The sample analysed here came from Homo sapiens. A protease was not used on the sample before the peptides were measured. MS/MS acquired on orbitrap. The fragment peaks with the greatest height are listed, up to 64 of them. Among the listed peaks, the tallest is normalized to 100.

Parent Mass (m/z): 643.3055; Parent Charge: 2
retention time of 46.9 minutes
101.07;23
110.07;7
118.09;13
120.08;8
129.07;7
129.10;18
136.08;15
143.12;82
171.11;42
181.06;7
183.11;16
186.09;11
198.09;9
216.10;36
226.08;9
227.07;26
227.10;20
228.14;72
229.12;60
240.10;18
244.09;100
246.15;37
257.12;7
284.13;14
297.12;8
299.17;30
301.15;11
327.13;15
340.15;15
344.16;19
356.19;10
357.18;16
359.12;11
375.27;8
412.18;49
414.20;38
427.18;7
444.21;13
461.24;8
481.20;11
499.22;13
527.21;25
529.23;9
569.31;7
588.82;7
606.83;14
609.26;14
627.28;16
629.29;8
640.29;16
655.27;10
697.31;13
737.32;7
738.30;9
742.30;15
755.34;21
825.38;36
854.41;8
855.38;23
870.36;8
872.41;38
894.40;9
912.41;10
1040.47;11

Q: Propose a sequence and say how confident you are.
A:
* GLQDPEGQSQQV (99%)

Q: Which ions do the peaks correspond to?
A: y1 118.09; y2 246.15; y4 461.24; y8 872.41; b2 171.11; b3 299.17; b4 414.20; b6 640.29; b7 697.31; b8 825.38; b9 912.41; b10 1040.47; y2-18 228.14; y2-17 229.12; y3-18 356.19; y3-17 357.18; y4-17 444.21; y6-17 629.29; y8-18 854.41; y8-17 855.38; b9-18 894.40; a2 143.12; internal-GQ 186.09; internal-QS-18 198.09; internal-QS 216.10; internal-PE 227.10; internal-QD 244.09; internal-QQ 257.12; internal-PEG 284.13; internal-QSQ 344.16; internal-PEGQ 412.18; internal-PEGQS 499.22; internal-PEGQSQ 627.28

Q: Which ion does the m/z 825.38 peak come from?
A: It is b8 at m/z 825.38: the first 8 residues (GLQDPEGQ), charge 1+.

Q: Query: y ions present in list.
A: y1, y2, y4 and y8.

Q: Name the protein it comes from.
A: Nestin (NES, P48681), residues 1037 to 1048.

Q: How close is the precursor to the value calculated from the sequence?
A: The computed m/z is 643.3046; the error is therefore +1.4 ppm.